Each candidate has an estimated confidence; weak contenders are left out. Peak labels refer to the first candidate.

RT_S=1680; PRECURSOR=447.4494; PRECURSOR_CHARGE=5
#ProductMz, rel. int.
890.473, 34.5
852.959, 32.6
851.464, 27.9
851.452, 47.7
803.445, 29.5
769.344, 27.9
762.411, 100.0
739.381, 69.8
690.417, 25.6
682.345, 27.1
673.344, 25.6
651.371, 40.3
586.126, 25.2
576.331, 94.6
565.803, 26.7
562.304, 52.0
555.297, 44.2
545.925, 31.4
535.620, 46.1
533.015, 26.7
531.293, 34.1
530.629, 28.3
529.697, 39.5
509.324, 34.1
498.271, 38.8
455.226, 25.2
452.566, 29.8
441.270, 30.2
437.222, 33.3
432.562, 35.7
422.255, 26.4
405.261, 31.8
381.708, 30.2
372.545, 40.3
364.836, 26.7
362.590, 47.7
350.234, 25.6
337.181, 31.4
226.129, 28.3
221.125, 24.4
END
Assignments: y5 (762.411), y4 (576.331), y13++ (851.452), y12+++ (535.620), y6 (890.473), y6-NH3++ (437.222), y5++ (381.708), y8-NH3++ (565.803)
Proposed sequence: GVIYVPLTDKEKQWSRWK (90%)
Calculated monoisotopic mass: 2232.2055 Da; Precursor mass error: +2.3 ppm; Cleavages seen: 5 of 17; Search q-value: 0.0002; Species: Mus musculus; Precursor neutral mass: 2232.211 Da; Order not fixed by the main ion series: G1-V5, L7-K12, S15-K18

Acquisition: Taxonomy: Mus musculus. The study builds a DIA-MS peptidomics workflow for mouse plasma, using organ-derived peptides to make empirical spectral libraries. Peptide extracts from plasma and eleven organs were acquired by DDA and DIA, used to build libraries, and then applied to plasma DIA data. Protease treatment was omitted before the peptides were measured. Data were collected on timsTOF HT.